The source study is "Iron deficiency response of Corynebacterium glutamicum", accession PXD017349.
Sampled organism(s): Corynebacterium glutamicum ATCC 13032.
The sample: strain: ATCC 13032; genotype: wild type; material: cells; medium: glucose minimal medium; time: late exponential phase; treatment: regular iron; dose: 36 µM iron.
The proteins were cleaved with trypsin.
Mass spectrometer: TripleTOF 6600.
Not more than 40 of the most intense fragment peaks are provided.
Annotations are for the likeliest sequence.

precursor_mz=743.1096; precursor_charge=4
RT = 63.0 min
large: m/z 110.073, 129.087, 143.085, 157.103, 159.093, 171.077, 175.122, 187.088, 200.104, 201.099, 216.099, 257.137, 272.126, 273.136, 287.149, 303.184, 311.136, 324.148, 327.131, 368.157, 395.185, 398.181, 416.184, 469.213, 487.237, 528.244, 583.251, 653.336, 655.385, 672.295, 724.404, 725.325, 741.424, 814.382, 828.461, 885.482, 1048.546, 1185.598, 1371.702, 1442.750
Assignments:
y6 741.424
y7 828.461
y8 885.482
y9 1048.546
y10 1185.598
y11 1371.702
b3 216.099
b5 416.184
b8 672.295
b10 814.382
y6-17 724.404
b6-18 469.213
b9-18 725.325
int AQ 200.104
int AAE 272.126
int WH 324.148
int AWH 395.185
imm H 110.073
imm W 159.093
Peptide: SGAAEAQGAAAQAGTEGVAWHYGSPLVEQR
Probability: 0.90
Formula: C127H193N39O44
Calculated monoisotopic mass: 2968.4064 Da
Precursor mass error: +1.0 ppm
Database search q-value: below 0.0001
Organism: Corynebacterium glutamicum
Residues the ladder does not order: S1-A3, A4-E5, A6-G8, A11-A19, P25-R30